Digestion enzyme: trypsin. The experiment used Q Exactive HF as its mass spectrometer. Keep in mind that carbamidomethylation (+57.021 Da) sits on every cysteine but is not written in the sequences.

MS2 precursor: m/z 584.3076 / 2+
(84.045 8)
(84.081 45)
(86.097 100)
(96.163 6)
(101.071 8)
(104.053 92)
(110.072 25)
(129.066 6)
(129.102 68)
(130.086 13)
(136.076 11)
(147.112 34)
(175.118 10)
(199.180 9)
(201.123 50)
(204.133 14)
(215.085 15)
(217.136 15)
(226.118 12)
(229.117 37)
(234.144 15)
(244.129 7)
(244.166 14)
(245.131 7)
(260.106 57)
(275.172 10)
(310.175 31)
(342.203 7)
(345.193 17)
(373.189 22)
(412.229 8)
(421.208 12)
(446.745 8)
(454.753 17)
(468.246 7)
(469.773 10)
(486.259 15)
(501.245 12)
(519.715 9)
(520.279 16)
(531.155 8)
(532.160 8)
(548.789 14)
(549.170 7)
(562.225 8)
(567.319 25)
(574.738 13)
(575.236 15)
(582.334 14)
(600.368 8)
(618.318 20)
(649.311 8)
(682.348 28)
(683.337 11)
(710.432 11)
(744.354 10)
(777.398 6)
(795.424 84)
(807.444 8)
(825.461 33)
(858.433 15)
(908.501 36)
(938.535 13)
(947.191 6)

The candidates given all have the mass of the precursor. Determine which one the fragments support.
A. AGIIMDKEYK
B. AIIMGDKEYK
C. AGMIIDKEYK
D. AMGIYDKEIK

Candidate C.

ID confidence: 99%
Identified fragments:
  147.112 y1
  310.175 y2
  567.319 y4
  682.348 y5
  795.424 y6
  908.501 y7
  454.753 y7++
  520.279 y8++
  548.789 y9++
  129.066 b2
  260.106 b3
  373.189 b4
  858.433 b8
  129.102 y1-H2O
  130.086 y1-NH3
  421.208 y3-H2O
  101.071 a2
  345.193 a4
  201.123 internal ID-CO
  217.136 internal MI-CO
  229.117 internal ID
  244.129 internal DK
  245.131 internal MI
  342.203 internal IID
  84.045 immonium E-H2O
  84.081 immonium K-NH3
  86.097 immonium L/I
  104.053 immonium M
  136.076 immonium Y